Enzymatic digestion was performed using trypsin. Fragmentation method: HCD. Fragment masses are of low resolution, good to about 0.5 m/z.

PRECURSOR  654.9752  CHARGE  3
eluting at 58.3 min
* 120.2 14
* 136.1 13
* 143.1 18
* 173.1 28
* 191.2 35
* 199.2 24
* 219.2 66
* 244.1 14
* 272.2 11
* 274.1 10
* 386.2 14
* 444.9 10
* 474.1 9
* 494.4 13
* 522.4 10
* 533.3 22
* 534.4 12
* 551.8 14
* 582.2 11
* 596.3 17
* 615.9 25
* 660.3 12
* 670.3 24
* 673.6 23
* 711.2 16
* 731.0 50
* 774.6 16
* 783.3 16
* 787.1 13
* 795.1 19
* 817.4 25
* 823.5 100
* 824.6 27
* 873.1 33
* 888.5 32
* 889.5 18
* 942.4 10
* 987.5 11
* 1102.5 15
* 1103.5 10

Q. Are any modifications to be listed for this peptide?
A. No, none.

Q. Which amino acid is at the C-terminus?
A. Arginine, i.e. R.

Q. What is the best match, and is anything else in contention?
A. FAVGQDDGADVAFHFNPR
Conf.: confident

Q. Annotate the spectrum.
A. 191.2 a2, 219.2 b2, 272.2 y2, 386.2 y3, 444.9 y7^2, 494.4 y8^2, 533.3 y4, 551.8 y9^2, 615.9 y11^2, 670.3 y5, 673.6 y12^2, 731.0 y13^2, 795.1 y14^2, 817.4 y6, 823.5 y15^2, 873.1 y16^2, 888.5 y7, 889.5 y7 13C, 987.5 y8, 1102.5 y9, 1103.5 y9 13C